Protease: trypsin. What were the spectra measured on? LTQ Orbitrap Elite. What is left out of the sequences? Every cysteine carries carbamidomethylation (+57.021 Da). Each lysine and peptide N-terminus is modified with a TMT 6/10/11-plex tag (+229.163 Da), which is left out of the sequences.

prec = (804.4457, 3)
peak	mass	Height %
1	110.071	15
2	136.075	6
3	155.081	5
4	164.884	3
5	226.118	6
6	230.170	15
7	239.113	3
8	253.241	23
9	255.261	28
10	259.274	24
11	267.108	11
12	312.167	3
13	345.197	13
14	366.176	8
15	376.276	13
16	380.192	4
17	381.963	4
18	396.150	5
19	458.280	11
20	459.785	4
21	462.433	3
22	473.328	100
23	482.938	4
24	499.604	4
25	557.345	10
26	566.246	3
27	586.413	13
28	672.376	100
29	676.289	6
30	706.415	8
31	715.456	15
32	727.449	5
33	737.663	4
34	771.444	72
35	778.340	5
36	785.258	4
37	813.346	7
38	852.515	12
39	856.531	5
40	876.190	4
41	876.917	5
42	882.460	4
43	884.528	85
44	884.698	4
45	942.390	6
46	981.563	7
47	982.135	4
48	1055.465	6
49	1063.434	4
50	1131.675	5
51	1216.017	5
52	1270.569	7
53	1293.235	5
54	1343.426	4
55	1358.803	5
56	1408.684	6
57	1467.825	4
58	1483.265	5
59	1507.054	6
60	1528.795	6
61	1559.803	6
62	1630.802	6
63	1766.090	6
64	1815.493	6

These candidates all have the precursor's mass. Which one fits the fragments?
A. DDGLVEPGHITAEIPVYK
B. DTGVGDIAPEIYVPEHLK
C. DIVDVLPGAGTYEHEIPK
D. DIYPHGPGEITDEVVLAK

Option C.

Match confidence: firm
Matched peaks: y2 473.328, b4 672.376, b6 884.528, b5 771.444, imm. H 110.071, y4 715.456, intact tag 230.170, y1 376.276, b1 345.197, y3 586.413, y5 852.515, b2 458.280, EH internal 267.108, b3 557.345, PGA internal 226.118, b13 1559.803, imm. Y 136.075, PG internal 155.081, EHE internal 396.150, a6 856.531, HEI internal 380.192, EH-CO internal 239.113